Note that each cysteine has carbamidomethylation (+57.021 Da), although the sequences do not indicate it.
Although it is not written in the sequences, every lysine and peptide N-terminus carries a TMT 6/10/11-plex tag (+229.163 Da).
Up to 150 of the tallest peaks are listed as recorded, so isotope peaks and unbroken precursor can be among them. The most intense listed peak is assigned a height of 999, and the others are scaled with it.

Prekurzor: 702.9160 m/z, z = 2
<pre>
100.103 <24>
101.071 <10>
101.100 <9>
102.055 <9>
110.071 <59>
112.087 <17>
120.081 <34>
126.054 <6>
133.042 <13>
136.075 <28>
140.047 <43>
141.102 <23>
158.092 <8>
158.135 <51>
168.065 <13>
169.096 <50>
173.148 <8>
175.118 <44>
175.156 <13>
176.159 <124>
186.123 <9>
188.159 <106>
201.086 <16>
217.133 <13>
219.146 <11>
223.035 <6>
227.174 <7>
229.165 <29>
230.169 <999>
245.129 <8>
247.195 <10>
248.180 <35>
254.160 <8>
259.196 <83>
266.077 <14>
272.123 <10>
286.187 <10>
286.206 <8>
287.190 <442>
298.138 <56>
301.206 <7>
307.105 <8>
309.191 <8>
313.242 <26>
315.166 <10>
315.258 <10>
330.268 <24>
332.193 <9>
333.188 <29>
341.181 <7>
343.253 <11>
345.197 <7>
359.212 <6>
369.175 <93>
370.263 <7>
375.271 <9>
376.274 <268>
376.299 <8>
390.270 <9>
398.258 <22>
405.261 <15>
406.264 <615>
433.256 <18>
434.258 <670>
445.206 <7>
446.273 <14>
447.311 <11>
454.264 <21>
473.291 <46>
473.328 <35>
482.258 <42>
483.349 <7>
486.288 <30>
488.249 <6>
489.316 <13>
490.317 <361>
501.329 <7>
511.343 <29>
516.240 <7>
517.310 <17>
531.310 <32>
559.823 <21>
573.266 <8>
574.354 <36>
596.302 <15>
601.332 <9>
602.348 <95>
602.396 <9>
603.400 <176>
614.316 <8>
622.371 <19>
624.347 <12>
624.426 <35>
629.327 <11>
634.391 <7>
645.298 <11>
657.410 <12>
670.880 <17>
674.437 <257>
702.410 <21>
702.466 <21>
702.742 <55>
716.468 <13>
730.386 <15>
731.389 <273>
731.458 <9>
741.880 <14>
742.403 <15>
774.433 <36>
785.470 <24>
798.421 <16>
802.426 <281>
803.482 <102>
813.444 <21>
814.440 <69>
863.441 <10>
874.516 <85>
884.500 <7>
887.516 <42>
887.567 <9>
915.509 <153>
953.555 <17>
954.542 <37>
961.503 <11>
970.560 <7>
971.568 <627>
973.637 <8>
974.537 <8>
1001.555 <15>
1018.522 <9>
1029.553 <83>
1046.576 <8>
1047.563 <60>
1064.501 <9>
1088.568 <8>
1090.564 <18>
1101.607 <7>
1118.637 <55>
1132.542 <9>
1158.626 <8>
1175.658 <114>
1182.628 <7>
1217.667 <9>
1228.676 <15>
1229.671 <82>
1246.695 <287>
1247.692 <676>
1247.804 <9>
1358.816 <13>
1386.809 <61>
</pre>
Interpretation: GFPAEAINK (very strong, 99%)
PTMs: only the fixed ones | Error: -0.3 ppm | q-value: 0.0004 | Protein match: Probable glutamine--tRNA ligase (NEMVEDRAFT_v1g167786, A7S8N2) | Residues whose order the peaks leave open: none
Matched peaks: 102.055 (Imm-E) | 120.081 (Imm-F) | 141.102 (int(PA-28)) | 169.096 (int(PA)) | 201.086 (int(AE)) | 217.133 (int(FP-28)) | 230.169 (cleaved tag) | 245.129 (int(FP)) | 259.196 (a1) | 272.123 (int(AEA)) | 287.190 (b1) | 298.138 (int(PAE)) | 369.175 (int(PAEA)) | 376.274 (y1) | 406.264 (a2) | 434.258 (b2) | 445.206 (int(FPAE)) | 473.291 (y2-17) | 482.258 (int(PAEAI)) | 486.288 (y7^2) | 490.317 (y2) | 531.310 (b3) | 559.823 (y8^2) | 574.354 (a4) | 596.302 (int(PAEAIN)) | 602.348 (b4) | 603.400 (y3) | 657.410 (y4-17) | 674.437 (y4) | 731.389 (b5) | 774.433 (a6) | 785.470 (y5-18) | 802.426 (b6) | 803.482 (y5) | 874.516 (y6) | 887.516 (a7) | 915.509 (b7) | 953.555 (y7-18) | 954.542 (y7-17) | 971.568 (y7) | 1001.555 (a8) | 1029.553 (b8) | 1101.607 (y8-17) | 1118.637 (y8)

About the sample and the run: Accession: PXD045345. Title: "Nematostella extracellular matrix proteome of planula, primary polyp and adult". The biological material was derived from Nematostella vectensis. Sample conditions: material: decellularized mesoglea (extracellular matrix). Enzymatic digestion was performed using trypsin. The mass spectrometer was Q Exactive.